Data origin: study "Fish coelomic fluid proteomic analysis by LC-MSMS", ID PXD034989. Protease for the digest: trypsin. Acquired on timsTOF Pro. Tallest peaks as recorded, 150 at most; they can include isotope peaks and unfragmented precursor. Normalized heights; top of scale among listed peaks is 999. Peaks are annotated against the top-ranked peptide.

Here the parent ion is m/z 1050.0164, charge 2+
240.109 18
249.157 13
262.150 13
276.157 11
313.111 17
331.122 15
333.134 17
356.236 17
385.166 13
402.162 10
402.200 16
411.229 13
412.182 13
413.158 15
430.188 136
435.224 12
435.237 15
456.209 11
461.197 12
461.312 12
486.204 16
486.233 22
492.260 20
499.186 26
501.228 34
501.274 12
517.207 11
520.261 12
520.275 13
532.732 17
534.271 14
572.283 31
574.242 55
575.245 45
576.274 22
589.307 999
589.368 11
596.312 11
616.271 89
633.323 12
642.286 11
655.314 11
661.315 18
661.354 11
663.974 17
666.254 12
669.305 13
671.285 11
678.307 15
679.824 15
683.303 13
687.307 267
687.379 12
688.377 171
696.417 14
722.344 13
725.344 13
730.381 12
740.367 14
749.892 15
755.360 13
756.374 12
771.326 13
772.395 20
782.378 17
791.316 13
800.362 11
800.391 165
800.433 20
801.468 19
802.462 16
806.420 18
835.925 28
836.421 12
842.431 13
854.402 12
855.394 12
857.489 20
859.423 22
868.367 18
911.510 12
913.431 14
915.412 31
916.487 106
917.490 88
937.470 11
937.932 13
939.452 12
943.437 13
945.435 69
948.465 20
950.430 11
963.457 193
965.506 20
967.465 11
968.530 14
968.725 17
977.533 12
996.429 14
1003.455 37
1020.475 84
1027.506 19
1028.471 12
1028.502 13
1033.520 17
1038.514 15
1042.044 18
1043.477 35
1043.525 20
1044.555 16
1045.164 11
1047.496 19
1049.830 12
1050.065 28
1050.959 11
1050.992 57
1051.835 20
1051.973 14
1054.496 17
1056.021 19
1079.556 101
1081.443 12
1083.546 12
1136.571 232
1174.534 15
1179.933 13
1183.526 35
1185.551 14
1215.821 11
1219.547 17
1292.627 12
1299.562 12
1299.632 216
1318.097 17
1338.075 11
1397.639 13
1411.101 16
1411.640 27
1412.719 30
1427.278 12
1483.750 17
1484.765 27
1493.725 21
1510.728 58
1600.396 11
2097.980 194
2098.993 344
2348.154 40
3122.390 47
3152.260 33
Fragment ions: y3 +YPR at 435.237, y4 +G at 492.260, y5 +P at 589.307, y6 +V at 688.377, y7 +I at 801.468, y8 +D at 916.487, y9 +Y at 1079.556, y10 +G at 1136.571, y11 +Y at 1299.632, y12 +L at 1412.719, y13 +A at 1483.750, b3 +DSQ at 331.122, b4 +V at 430.188, b5 +W at 616.271, b6 +A at 687.307, b7 +L at 800.391, b8 +Y at 963.457, b9 +G at 1020.475, b10 +Y at 1183.526, b12 +DI at 1411.640, b13 +V at 1510.728, y5-NH3 at 572.283, b3-H2O at 313.111, b4-H2O at 412.182, b4-NH3 at 413.158, b6-H2O at 669.305, b7-H2O at 782.378, b8-H2O at 945.435, b9-NH3 at 1003.455, a4 at 402.200, a7 at 772.395, internal WALY at 534.271, y8 13C at 917.490, y13 13C at 1484.765
Call: DSQVWALYGYDIVPGYPR
Certainty: 99%
PTMs: none
Formula: C99H139N23O28
Precursor mass error: +1.1 ppm
Matched intensity: 58%
Neutral mass: 2098.018 Da
Residues whose order the peaks leave open: D1-Q3, Y16-R18